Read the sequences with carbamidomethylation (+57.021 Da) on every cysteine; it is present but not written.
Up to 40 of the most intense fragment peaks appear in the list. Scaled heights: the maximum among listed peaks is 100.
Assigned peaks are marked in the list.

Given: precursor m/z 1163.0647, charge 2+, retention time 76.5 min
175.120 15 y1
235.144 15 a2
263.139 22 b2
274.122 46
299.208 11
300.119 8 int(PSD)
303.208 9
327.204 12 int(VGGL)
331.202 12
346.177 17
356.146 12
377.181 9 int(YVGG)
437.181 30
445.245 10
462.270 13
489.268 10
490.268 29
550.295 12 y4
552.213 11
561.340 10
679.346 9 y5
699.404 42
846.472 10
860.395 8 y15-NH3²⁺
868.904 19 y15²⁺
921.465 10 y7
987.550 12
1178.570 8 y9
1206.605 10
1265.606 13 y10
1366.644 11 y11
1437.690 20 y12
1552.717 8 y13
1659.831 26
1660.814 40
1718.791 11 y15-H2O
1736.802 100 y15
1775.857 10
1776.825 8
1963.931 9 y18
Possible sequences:
#1 VYVGGLPSDATSQELEEIFDR [near certain, 99%]
Calculated monoisotopic mass: 2324.1172 Da; Mass error: -1.0 ppm; Bond coverage: 12 of 20; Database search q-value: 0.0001; Residues whose order the peaks leave open: V1-Y2, G4-L6, P7-S8, Q13-E14, L15-E16, I18-D20

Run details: For digestion, trypsin was used. The fragmentation method was HCD.